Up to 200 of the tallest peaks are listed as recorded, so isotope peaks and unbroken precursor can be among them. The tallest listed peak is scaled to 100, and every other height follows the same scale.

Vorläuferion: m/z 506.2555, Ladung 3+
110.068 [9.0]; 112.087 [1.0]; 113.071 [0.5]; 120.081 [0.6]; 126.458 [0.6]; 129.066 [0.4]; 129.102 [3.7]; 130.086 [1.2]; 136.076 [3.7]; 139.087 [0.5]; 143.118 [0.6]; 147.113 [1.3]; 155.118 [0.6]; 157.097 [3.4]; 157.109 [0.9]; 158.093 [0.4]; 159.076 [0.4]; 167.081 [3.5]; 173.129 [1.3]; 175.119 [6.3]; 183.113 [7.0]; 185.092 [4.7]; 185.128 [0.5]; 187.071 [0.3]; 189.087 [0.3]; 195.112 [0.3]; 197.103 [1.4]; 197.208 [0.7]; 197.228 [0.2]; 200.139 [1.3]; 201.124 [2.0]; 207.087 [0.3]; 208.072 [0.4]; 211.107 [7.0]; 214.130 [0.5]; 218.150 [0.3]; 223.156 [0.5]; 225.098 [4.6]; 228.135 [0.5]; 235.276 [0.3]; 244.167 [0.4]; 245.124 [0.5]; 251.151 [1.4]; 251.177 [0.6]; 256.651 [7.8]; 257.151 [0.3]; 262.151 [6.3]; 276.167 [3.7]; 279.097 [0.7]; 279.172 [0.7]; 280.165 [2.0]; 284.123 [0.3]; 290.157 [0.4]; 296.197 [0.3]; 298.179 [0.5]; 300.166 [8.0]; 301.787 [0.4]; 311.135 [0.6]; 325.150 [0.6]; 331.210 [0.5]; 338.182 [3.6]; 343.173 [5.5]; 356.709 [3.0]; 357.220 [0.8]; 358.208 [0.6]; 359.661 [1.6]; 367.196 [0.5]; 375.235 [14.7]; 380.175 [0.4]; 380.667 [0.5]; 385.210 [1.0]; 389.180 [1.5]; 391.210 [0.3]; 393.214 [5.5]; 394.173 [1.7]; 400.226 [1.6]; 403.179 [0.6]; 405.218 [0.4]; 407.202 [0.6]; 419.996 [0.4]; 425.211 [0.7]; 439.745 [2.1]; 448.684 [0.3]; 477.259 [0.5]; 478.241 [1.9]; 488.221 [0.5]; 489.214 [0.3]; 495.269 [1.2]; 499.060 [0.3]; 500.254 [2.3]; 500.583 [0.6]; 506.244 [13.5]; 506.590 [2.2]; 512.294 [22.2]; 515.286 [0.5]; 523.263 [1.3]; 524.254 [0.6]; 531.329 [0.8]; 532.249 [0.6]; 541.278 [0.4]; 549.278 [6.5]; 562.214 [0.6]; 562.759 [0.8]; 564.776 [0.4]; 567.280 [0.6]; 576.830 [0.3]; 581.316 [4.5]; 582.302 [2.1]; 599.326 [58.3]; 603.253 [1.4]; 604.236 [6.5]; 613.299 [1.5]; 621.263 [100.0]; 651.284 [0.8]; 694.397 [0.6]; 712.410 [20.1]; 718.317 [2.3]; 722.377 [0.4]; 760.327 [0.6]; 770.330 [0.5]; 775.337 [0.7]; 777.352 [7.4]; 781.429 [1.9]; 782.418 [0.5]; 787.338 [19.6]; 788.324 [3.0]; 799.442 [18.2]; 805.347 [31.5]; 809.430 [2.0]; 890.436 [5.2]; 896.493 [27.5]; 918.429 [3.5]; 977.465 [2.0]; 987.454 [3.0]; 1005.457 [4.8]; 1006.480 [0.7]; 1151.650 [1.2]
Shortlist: {"RGEYDPSISHLSR": "very high"}
PTMs: none; From protein: non-specific serine/threonine protein kinase (SMACR_04753, A0A8S9A6G6); Protein positions: 245-257; Protein's organism: Sordaria macrospora; Neutral mass: 1515.745 Da; Order taken from the database: R1-G2, Y4-D5
Assigned peaks: 621.263 b5 | 599.326 y5 | 805.347 b7 | 896.493 y8 | 512.294 y4 | 712.410 y6 | 787.338 b7-H2O | 799.442 y7 | 375.235 y3 | 300.166 y5^2 | 256.651 y4^2 | 777.352 a7 | 183.113 internal-SI-H2O | 604.236 b5-NH3 | 262.151 y2 | 175.119 y1 | 343.173 b3 | 890.436 a8 | 1005.457 b9 | 185.092 internal-PS | 225.098 internal-SH | 581.316 y5-H2O | 136.076 imm Y | 338.182 internal-ISH | 918.429 b8 | 167.081 internal-PS-H2O | 157.097 internal-PS-CO | 356.709 y6^2 | 788.324 b7-NH3 | 987.454 b9-H2O | 718.317 b6 | 500.254 parent-H2O^3 | 582.302 y5-NH3 | 439.745 y8-H2O^2 | 201.124 internal-SI | 977.465 a9 | 781.429 y7-H2O | 394.173 b7-H2O^2 | 359.661 b6^2 | 400.226 y7^2 | 197.103 b2-NH3 | 603.253 b5-H2O | 251.151 internal-HL | 173.129 internal-SI-CO | 495.269 y4-NH3 | 385.210 internal-PSIS | 112.087 imm R-NH3 | 157.109 y1-H2O | 562.759 b10-H2O^2 | 357.220 y3-H2O | 279.097 internal-YD | 403.179 b7^2 | 311.135 b5^2 | 358.208 y3-NH3 | 694.397 y6-H2O | 488.221 b4-H2O | 223.156 internal-HL-CO | 214.130 b2 | 782.418 y7-NH3 | 245.124 y2-NH3 | 158.093 y1-NH3 | 159.076 internal-GE-CO | 489.214 b4-NH3 | 207.087 internal-SH-H2O | 257.151 y4^2 M+1 | 187.071 internal-GE

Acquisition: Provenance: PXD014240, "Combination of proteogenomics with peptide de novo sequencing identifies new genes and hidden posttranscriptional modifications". The sample was sourced from Sordaria macrospora. Sample details: strain: R19027 (wild type); genotype: wild type; genome: PRJNA391581; material: mycelium; time: 7 days; medium: BMM liquid medium; method: trypsin digestion, pH 8. The digesting enzyme was trypsin.